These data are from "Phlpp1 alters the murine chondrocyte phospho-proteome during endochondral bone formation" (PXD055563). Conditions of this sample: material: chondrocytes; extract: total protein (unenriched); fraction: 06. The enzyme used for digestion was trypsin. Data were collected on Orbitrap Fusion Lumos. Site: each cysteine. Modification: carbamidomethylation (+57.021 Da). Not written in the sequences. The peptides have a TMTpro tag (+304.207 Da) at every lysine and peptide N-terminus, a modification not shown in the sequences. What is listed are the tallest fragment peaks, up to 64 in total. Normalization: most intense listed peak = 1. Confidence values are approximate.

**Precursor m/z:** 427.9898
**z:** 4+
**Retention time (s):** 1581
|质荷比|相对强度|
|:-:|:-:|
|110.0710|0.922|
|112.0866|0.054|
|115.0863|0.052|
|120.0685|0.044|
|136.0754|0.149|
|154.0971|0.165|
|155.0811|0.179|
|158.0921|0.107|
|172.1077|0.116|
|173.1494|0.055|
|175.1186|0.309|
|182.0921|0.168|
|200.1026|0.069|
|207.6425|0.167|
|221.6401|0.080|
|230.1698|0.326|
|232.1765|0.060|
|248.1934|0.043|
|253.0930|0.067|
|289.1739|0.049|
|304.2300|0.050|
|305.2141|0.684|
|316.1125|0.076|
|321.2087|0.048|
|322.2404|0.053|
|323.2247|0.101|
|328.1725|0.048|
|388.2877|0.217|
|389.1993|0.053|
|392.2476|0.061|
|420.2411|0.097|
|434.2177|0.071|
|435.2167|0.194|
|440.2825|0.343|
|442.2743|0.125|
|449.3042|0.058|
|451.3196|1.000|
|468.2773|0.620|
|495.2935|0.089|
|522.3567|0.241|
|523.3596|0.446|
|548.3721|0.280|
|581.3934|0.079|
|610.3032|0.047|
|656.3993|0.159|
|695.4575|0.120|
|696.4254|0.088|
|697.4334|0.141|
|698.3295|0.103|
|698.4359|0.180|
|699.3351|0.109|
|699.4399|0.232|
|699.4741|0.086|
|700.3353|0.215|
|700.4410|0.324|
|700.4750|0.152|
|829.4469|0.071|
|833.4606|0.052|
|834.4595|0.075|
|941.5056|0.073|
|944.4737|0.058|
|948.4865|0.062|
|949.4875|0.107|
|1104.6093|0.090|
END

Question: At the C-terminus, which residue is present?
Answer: K, that is, lysine.

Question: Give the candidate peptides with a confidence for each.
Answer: {"YHDGNRNPK": "99%"}

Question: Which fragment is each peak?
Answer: y1 = 451.3196; imm. H = 110.0710; cleaved tag = 305.2141; b1 = 468.2773; a1 = 440.2825; y2 = 548.3721; imm. Y = 136.0754; y7 = 1104.6093; y6 2+ = 495.2935; imm. R-NH3 = 112.0866; b4 2+ = 389.1993; internal GNR = 328.1725

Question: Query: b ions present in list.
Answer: b1 and b4.

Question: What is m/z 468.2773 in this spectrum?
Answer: m/z 468.2773 corresponds to b1, i.e. the first residue (Y), charge 1+.

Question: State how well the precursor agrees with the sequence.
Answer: m/z (calc) = 427.9898; error = -0.1 ppm.